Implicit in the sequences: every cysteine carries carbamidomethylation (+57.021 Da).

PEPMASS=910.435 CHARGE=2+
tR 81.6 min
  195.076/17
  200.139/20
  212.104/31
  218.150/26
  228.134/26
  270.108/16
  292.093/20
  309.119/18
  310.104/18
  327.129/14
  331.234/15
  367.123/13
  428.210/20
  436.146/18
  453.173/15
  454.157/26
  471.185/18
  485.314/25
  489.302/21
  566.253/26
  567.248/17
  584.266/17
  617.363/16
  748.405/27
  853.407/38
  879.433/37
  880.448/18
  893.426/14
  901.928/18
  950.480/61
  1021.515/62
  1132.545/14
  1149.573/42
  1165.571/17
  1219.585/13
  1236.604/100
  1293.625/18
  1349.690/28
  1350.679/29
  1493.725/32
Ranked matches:
  NPDGSLSQAAMMQSALAK	0.99
PTMs: none; Formula: C74H126N22O27S2; Explained intensity: 75%; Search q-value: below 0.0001; Neutral mass: 1818.855 Da
Peak identities: b2-NH3 (195.076) | y2-H2O (200.139) | b2 (212.104) | y2 (218.150) | PDG internal (270.108) | b3-H2O (309.119) | b3-NH3 (310.104) | b3 (327.129) | y3 (331.234) | b4-NH3 (367.123) | b5-H2O (453.173) | b5-NH3 (454.157) | b5 (471.185) | y5 (489.302) | b6-H2O (566.253) | b6 (584.266) | y6 (617.363) | y7 (748.405) | y17^2 (853.407) | y8 (879.433) | precursor-NH3^2 (901.928) | y9 (950.480) | y10 (1021.515) | y11-NH3 (1132.545) | y11 (1149.573) | y12-NH3 (1219.585) | y12 (1236.604) | y13 (1349.690)

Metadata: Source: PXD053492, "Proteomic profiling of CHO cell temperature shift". The sample originates from Cricetulus griseus. Conditions of this sample: strain: CHO-K1 (monoclonal antibody producing); material: cells; medium: SFM-II; treatment: temperature shift to 31 °C. The peptides result from digestion with trypsin. Tandem mass spectra were obtained on Orbitrap Eclipse by means of HCD fragmentation.